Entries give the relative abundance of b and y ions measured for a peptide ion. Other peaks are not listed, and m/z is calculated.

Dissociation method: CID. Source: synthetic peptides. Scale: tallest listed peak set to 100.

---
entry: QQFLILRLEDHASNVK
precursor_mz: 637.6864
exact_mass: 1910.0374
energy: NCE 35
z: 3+
masses: [224.132, 246.181, 257.124, 328.180, 360.224, 385.693, 404.193, 447.256, 450.277, 506.757, 506.819, 517.277, 518.293, 584.807, 628.854, 630.361, 641.349, 655.352, 697.383, 697.891, 732.902, 743.445, 754.433, 770.379, 776.418, 827.967, 833.439, 882.973, 891.997, 899.422, 899.546, 1012.506, 1012.630, 1141.673, 1168.607, 1256.700, 1394.775, 1507.859]
heights: [1, 3, 5, 26, 7, 24, 4, 13, 3, 5, 5, 7, 17, 16, 85, 5, 43, 41, 1, 81, 8, 2, 33, 16, 5, 100, 6, 16, 9, 12, 12, 4, 4, 1, 1, 2, 1, 1]
ion: ["y4^2", "y2", "b2", "y6^2", "y3", "y7^2", "b3", "y4", "b7^2", "y9^2", "b8^2", "b4", "y5", "y10^2", "b10^2", "b5", "y11^2", "y6", "b11^2", "y12^2", "b12^2", "b6", "y13^2", "y7", "b13^2", "y14^2", "b14^2", "b15^2", "y15^2", "y8", "b7", "y9", "b8", "b9", "y10", "b10", "y12", "y13"]

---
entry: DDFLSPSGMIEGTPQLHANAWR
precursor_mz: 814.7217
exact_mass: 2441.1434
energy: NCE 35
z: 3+
masses: [231.061, 361.198, 377.691, 378.130, 432.235, 434.233, 491.214, 498.262, 546.789, 578.246, 597.312, 617.315, 625.823, 675.298, 690.344, 746.886, 754.374, 762.330, 819.352, 840.917, 867.458, 884.433, 913.425, 932.960, 950.392, 976.476, 995.517, 1005.965, 1033.018, 1041.484, 1063.476, 1092.570, 1106.552, 1134.523, 1192.519, 1193.617, 1249.541, 1250.639, 1350.588, 1492.766, 1680.828]
heights: [1, 1, 1, 9, 1, 1, 7, 1, 2, 13, 1, 1, 2, 1, 2, 2, 1, 1, 1, 3, 1, 4, 1, 100, 1, 79, 1, 1, 20, 1, 1, 1, 1, 1, 1, 1, 1, 1, 1, 1, 1]
ion: ["b2", "y2", "y6^2", "b3", "y3", "y7^2", "b4", "y8^2", "y9^2", "b5", "y10^2", "y5", "y11^2", "b6", "y12^2", "y13^2", "y6", "b7", "b8", "y15^2", "y7", "y16^2", "b17^2", "y17^2", "b9", "y18^2", "y8", "b19^2", "y19^2", "b20^2", "b10", "y9", "y20^2", "b21^2", "b11", "y10", "b12", "y11", "b13", "y13", "y15"]

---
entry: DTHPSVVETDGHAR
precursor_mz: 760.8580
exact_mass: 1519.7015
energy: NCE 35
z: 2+
masses: [246.156, 354.141, 383.215, 393.180, 433.206, 440.236, 451.194, 492.249, 535.765, 538.226, 541.243, 555.263, 569.754, 584.291, 637.294, 638.284, 652.821, 656.311, 703.345, 736.362, 785.354, 865.405, 884.422, 966.453, 983.490, 1070.522, 1081.480, 1138.501, 1167.575, 1275.560, 1304.634, 1346.597]
heights: [1, 14, 2, 1, 1, 21, 1, 1, 1, 2, 1, 3, 1, 17, 7, 4, 28, 8, 45, 13, 16, 6, 27, 4, 4, 10, 16, 1, 100, 1, 1, 1]
ion: ["y2", "b3", "y3", "y7^2", "b8^2", "y4", "b4", "y9^2", "y10^2", "b5", "b10^2", "y5", "b11^2", "y11^2", "b6", "b12^2", "y12^2", "y6", "y13^2", "b7", "y7", "b8", "y8", "b9", "y9", "y10", "b10", "b11", "y11", "b12", "y12", "b13"]

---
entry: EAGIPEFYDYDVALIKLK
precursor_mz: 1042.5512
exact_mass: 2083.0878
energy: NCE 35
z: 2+
masses: [371.193, 388.292, 468.245, 501.376, 589.345, 597.288, 614.460, 670.877, 685.497, 744.411, 784.565, 808.932, 899.592, 969.498, 1022.447, 1062.656, 1177.683, 1185.510, 1300.537, 1340.746, 1399.605, 1470.642, 1487.814, 1583.726, 1616.857, 1696.810, 1713.910, 1824.905, 1826.994, 1884.015, 1937.990]
heights: [6, 11, 1, 9, 1, 3, 7, 1, 10, 21, 46, 1, 13, 2, 5, 31, 27, 2, 8, 35, 2, 3, 23, 2, 5, 7, 100, 1, 1, 1, 1]
ion: ["b4", "y3", "b5", "y4", "y10^2", "b6", "y5", "y11^2", "y6", "y12^2", "y7", "y13^2", "y8", "b17^2", "b9", "y9", "y10", "b10", "b11", "y11", "b12", "b13", "y12", "b14", "y13", "b15", "y14", "b16", "y15", "y16", "b17"]

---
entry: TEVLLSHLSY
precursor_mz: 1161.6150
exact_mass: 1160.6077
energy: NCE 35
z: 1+
masses: [330.166, 382.197, 443.250, 519.256, 556.334, 606.288, 643.366, 719.372, 780.425, 832.456, 893.509, 931.525, 980.541]
heights: [1, 1, 1, 10, 3, 15, 2, 8, 37, 8, 100, 7, 51]
ion: ["b3", "y3", "b4", "y4", "b5", "y5", "b6", "y6", "b7", "y7", "b8", "y8", "b9"]

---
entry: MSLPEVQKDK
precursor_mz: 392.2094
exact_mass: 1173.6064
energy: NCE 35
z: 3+
masses: [147.113, 195.621, 219.080, 262.140, 309.184, 332.164, 373.706, 390.235, 422.232, 429.217, 457.244, 478.774, 514.758, 518.293, 522.290, 558.259, 617.362, 657.328, 746.404, 785.386, 843.457, 913.481, 956.541]
heights: [1, 1, 3, 1, 3, 1, 1, 1, 19, 1, 1, 30, 2, 1, 100, 1, 1, 1, 1, 1, 1, 1, 1]
ion: ["y1", "y3^2", "b2", "y2", "y5^2", "b3", "y6^2", "y3", "y7^2", "b4", "b8^2", "y8^2", "b9^2", "y4", "y9^2", "b5", "y5", "b6", "y6", "b7", "y7", "b8", "y8"]

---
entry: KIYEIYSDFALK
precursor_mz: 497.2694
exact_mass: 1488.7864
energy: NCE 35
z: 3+
masses: [147.113, 166.121, 203.128, 239.655, 242.186, 260.197, 267.650, 297.168, 324.192, 331.234, 340.684, 405.723, 422.216, 449.239, 478.302, 506.753, 534.292, 543.279, 580.287, 593.329, 615.806, 624.811, 647.376, 672.348, 680.361, 681.353, 810.440, 843.425, 897.472, 956.509, 1012.499, 1085.551, 1159.567, 1230.604]
heights: [1, 1, 2, 1, 2, 3, 2, 1, 8, 5, 17, 52, 58, 11, 14, 2, 55, 1, 2, 16, 9, 3, 100, 20, 84, 24, 24, 33, 1, 1, 1, 1, 1, 1]
ion: ["y1", "y3^2", "b3^2", "y4^2", "b2", "y2", "b4^2", "y5^2", "b5^2", "y3", "y6^2", "b6^2", "y7^2", "b7^2", "y4", "b8^2", "b4", "y9^2", "b9^2", "y5", "b10^2", "y10^2", "b5", "b11^2", "y6", "y11^2", "b6", "y7", "b7", "y8", "b8", "y9", "b9", "b10"]

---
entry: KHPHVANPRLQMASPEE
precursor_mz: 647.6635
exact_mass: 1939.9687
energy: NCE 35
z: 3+
masses: [266.161, 277.103, 300.174, 335.693, 363.214, 374.156, 392.714, 441.241, 461.188, 500.273, 519.291, 532.225, 575.833, 579.285, 636.306, 639.863, 663.265, 670.378, 705.383, 721.359, 740.901, 784.417, 784.421, 789.888, 791.324, 832.944, 838.415, 881.474, 897.465, 904.408, 906.944, 1037.575, 1060.509, 1150.659, 1157.562, 1271.605, 1342.642, 1441.710, 1578.769]
heights: [1, 1, 1, 1, 1, 25, 1, 1, 10, 1, 1, 1, 2, 1, 6, 4, 1, 1, 7, 1, 33, 100, 100, 1, 1, 6, 6, 1, 68, 1, 16, 1, 1, 1, 1, 1, 1, 1, 1]
ion: ["b2", "y2", "b5^2", "b6^2", "b3", "y3", "b7^2", "b8^2", "y4", "b4", "b9^2", "y5", "b10^2", "y10^2", "y11^2", "b11^2", "y6", "b6", "b12^2", "y13^2", "b13^2", "b14^2", "b7", "y14^2", "y7", "b15^2", "y15^2", "b8", "b16^2", "y8", "y16^2", "b9", "y9", "b10", "y10", "y11", "y12", "y13", "y14"]

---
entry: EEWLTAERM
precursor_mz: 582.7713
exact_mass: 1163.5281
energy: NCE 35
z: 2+
masses: [259.092, 304.147, 306.159, 360.689, 435.202, 445.172, 453.729, 506.239, 508.246, 518.250, 558.256, 607.287, 659.304, 720.371, 730.341, 859.383, 906.450, 1015.484, 1035.493]
heights: [7, 1, 15, 1, 25, 16, 13, 59, 20, 2, 12, 100, 7, 24, 3, 3, 17, 4, 1]
ion: ["b2", "y5^2", "y2", "y6^2", "y3", "b3", "y7^2", "y4", "b8^2", "y8^2", "b4", "y5", "b5", "y6", "b6", "b7", "y7", "b8", "y8"]

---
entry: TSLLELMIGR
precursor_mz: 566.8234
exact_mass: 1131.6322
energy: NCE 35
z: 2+
masses: [175.119, 189.087, 232.140, 295.178, 302.171, 345.224, 415.255, 416.241, 472.784, 476.265, 516.299, 544.298, 589.349, 657.382, 718.392, 788.422, 831.476, 901.506, 944.560, 958.528, 1031.592]
heights: [5, 6, 41, 1, 19, 56, 30, 3, 24, 72, 5, 38, 67, 35, 100, 40, 53, 46, 35, 11, 1]
ion: ["y1", "b2", "y2", "y5^2", "b3", "y3", "b4", "y7^2", "y8^2", "y4", "y9^2", "b5", "y5", "b6", "y6", "b7", "y7", "b8", "y8", "b9", "y9"]

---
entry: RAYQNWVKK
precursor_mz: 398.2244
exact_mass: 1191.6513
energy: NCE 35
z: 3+
masses: [138.108, 147.113, 187.642, 196.108, 228.146, 260.137, 275.208, 280.681, 317.159, 337.703, 374.276, 391.209, 401.732, 410.198, 459.733, 483.264, 519.267, 523.780, 560.355, 633.310, 674.398, 802.457, 819.390, 918.458, 965.520, 1036.557]
heights: [1, 26, 5, 1, 44, 10, 20, 19, 6, 14, 100, 59, 8, 14, 8, 4, 65, 40, 48, 67, 29, 3, 10, 19, 1, 1]
ion: ["y2^2", "y1", "y3^2", "b3^2", "b2", "b4^2", "y2", "y4^2", "b5^2", "y5^2", "y3", "b3", "y6^2", "b6^2", "b7^2", "y7^2", "b4", "b8^2", "y4", "b5", "y5", "y6", "b6", "b7", "y7", "y8"]

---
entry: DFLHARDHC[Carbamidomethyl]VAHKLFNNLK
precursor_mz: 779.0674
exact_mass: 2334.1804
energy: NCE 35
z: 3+
masses: [257.126, 260.197, 263.103, 318.179, 374.240, 376.187, 428.209, 438.769, 488.283, 507.298, 513.246, 542.817, 576.754, 584.283, 592.351, 626.288, 635.351, 661.807, 672.366, 730.336, 740.896, 748.435, 794.383, 798.409, 850.926, 855.411, 876.460, 876.530, 911.978, 924.460, 980.508, 981.481, 992.470, 1013.589, 1038.503, 1084.626, 1095.045, 1110.584, 1152.500, 1183.695, 1251.569, 1322.606, 1343.725, 1459.665, 1587.760, 1595.811]
heights: [1, 3, 2, 1, 3, 3, 3, 2, 7, 9, 6, 5, 12, 6, 6, 15, 19, 24, 14, 76, 100, 53, 28, 3, 8, 42, 27, 27, 16, 9, 10, 15, 11, 16, 28, 14, 21, 3, 2, 4, 4, 10, 1, 2, 1, 1]
ion: ["b4^2", "y2", "b2", "y5^2", "y3", "b3", "b7^2", "y7^2", "y4", "y8^2", "b4", "y9^2", "b9^2", "b5", "y10^2", "b10^2", "y5", "b11^2", "y11^2", "b12^2", "y12^2", "y6", "b13^2", "y13^2", "b14^2", "b7", "y14^2", "y7", "y15^2", "b15^2", "y16^2", "b16^2", "b8", "y8", "b17^2", "y9", "b18^2", "y18^2", "b9", "y10", "b10", "b11", "y11", "b12", "b13", "y13"]